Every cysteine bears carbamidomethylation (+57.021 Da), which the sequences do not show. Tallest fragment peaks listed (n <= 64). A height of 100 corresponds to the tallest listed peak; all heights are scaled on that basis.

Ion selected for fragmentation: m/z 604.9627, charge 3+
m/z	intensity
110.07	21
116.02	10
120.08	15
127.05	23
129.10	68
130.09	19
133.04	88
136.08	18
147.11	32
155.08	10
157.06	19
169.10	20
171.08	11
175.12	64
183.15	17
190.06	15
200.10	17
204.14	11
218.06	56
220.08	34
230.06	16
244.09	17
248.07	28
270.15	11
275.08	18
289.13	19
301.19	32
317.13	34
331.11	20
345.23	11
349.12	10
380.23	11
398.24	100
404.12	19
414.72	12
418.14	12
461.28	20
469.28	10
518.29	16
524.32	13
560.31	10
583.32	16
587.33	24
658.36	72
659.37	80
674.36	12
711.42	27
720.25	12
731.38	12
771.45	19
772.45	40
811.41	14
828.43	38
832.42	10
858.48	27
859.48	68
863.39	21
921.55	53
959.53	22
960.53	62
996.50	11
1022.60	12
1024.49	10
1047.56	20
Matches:
  CGVCNEATPIKNAPPGK, very strong, 99%
Modifications: only the fixed ones | Calculated monoisotopic mass: 1811.8658 Da | Precursor error: +0.2 ppm | Backbone bonds with an ion: 12 of 16 | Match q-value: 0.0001 | Taxon: Homo sapiens | Precursor neutral mass: 1811.866 Da
Assigned peaks:
110.07	21	?
116.02	10	?
120.08	15	?
127.05	23	?
129.10	68	y1-H2O+
130.09	19	y1-NH3+
133.04	88	a1+
136.08	18	?
147.11	32	y1+
155.08	10	?
157.06	19	?
169.10	20	?
171.08	11	?
175.12	64	?
183.15	17	?
190.06	15	a2+
200.10	17	?
204.14	11	y2+
218.06	56	b2+
220.08	34	?
230.06	16	?
244.09	17	?
248.07	28	?
270.15	11	int(ATP)
275.08	18	?
289.13	19	a3+
301.19	32	y3+
317.13	34	b3+
331.11	20	?
345.23	11	?
349.12	10	?
380.23	11	y4-H2O+
398.24	100	y4+
404.12	19	int(CNE)
414.72	12	?
418.14	12	?
461.28	20	y9++
469.28	10	y5+
518.29	16	?
524.32	13	int(PIKNA)
560.31	10	?
583.32	16	y6+
587.33	24	?
658.36	72	?
659.37	80	?
674.36	12	?
711.42	27	y7+
720.25	12	b6+
731.38	12	?
771.45	19	?
772.45	40	?
811.41	14	?
828.43	38	?
832.42	10	?
858.48	27	?
859.48	68	?
863.39	21	?
921.55	53	y9+
959.53	22	?
960.53	62	?
996.50	11	?
1022.60	12	y10+
1024.49	10	?
1047.56	20	?
Further peaks fit a co-eluting peptide: CSTSIANQAVR (2+, m/z 603.80): 175.12 = y1+ | 248.07 = b2+ | 345.23 = y3+ | 349.12 = b3+ | 587.33 = y5+ | 658.36 = y6+ | 771.45 = y7+ | 858.48 = y8+ | 959.53 = y9+

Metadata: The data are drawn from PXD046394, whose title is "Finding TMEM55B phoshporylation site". This one is from Homo sapiens. Conditions of this sample: strain: U2OS; material: cells; genotype: TMEM55B wild type-GFP expression (adenovirus); extract: GFP pull-down, gel band, chymotrypsin digest. Fragmentation by HCD; spectra measured on Orbitrap Fusion Lumos.